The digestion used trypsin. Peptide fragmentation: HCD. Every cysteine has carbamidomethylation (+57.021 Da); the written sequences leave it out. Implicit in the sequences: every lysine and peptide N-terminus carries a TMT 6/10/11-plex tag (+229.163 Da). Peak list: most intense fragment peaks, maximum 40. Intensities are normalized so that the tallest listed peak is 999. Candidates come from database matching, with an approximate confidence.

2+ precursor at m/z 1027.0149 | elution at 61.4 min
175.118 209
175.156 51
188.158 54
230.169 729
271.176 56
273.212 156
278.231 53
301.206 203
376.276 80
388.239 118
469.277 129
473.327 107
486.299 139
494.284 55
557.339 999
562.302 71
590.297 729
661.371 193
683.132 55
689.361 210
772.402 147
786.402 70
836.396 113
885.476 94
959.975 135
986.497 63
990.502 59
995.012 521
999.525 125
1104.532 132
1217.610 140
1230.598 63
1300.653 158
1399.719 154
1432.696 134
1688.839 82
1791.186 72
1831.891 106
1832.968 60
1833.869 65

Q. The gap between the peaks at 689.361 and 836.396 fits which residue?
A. The residue mass of methionine (M) with oxidation is 147.035, which matches the gap of 147.035.

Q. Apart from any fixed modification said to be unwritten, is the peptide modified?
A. Yes, it carries oxidation on M6.

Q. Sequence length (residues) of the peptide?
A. 18 residues long.

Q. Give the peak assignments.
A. 557.339 y_5, 590.297 b_4, 230.169 intact tag, 995.012 p-CH4SO++, 689.361 b_5, 175.118 y_1, 301.206 b_1, 661.371 a_5, 1300.653 y_13-CH4SO, 273.212 a_1, 1399.719 y_14-CH4SO, 772.402 b_6-CH4SO, 1217.610 y_12, 486.299 y_4, 1104.532 y_11, 469.277 y_4-NH3, 999.525 b_8-CH4SO, 388.239 b_2, 836.396 b_6, 562.302 a_4, 786.402 y_8, 990.502 y_10, 271.176 y_2-NH3

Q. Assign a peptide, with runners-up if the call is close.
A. ASSDVM(+15.99)LNGFGGDAPTLR
Estimated confidence: confident

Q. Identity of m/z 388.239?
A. At m/z 388.239 the ion is b_2, which denotes the first 2 residues (AS), charge 1+.

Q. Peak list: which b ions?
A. b1, b2, b4, b5 and b6.

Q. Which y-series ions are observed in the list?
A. y1, y4, y5, y8, y10, y11 and y12.